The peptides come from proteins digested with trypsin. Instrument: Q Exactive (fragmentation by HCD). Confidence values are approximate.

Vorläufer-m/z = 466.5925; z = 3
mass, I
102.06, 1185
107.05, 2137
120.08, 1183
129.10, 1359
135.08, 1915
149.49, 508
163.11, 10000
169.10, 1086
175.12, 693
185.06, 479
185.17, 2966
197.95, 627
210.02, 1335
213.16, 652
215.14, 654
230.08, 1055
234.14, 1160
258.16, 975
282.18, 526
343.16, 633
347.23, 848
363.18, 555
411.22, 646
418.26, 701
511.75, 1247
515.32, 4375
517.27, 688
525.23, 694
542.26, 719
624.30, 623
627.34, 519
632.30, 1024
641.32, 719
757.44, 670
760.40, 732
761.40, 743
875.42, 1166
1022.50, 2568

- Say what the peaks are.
  imm. E at 102.06; y(1)-H2O+ at 129.10; b(2)+ at 230.08; y(2)+ at 234.14; y(5)++ at 258.16; int PAI at 282.18; b(3)+ at 343.16; y(3)+ at 347.23; int LEPA at 411.22; y(4)+ at 418.26; y(5)+ at 515.32; b(6)-NH3+ at 525.23; b(6)+ at 542.26; b(7)-NH3+ at 624.30; y(6)-NH3+ at 627.34; b(7)+ at 641.32; y(7)+ at 757.44

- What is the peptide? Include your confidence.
  DNLAAGVLEPAISK
P(correct): 0.99